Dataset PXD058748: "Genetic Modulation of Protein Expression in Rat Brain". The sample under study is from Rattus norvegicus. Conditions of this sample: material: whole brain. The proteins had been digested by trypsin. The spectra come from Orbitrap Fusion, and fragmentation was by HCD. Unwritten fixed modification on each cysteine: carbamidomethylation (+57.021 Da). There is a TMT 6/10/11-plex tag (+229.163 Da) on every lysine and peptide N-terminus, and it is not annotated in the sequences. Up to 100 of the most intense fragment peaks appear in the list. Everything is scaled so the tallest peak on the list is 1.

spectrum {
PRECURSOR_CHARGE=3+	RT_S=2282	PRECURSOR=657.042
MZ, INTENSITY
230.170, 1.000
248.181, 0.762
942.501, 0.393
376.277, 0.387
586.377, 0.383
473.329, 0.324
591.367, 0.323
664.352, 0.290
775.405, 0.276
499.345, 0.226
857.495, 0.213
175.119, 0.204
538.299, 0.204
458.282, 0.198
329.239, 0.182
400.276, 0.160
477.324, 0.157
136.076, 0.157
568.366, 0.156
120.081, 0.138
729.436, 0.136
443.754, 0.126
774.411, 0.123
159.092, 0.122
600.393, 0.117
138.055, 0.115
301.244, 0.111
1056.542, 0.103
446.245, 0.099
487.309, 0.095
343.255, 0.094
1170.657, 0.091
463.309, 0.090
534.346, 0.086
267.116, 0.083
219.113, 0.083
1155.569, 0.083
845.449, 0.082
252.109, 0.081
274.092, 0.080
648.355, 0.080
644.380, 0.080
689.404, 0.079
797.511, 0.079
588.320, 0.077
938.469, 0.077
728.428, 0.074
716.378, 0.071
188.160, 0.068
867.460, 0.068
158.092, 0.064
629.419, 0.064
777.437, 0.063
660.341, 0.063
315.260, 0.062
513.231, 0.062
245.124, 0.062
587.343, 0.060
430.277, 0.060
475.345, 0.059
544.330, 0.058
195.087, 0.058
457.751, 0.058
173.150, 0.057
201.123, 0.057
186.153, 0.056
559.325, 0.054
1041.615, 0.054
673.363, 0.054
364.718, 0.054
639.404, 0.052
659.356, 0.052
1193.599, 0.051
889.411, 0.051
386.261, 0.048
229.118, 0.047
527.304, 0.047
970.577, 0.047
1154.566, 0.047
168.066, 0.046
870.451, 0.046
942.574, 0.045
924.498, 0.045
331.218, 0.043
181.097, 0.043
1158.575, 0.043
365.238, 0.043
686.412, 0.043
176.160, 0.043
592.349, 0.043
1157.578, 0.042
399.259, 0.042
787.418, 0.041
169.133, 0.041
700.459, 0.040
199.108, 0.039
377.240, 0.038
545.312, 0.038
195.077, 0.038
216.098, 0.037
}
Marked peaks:
  376.277 y(1)
  463.309 y(2)
  534.346 y(3)
  591.367 y(4)
  728.428 y(5)
  364.718 y(5)^2+
  329.239 b(1)
  386.261 b(2)
  487.309 b(3)
  600.393 b(4)
  729.436 b(5)
  857.495 b(6)
  970.577 b(7)
  1041.615 b(8)
  1170.657 b(9)
  301.244 a(1)
  230.170 cleaved tag
Top candidate: VGTLEQLAEAHGASK - secure
Mods: only the fixed ones
Formula: C80[13C]8H147N21[15N]2O27
Calculated monoisotopic mass: 1968.1046 Da
Backbone bonds with an ion: 14 of 14
Protein's organism: Rattus norvegicus
Measured neutral mass: 1968.104 Da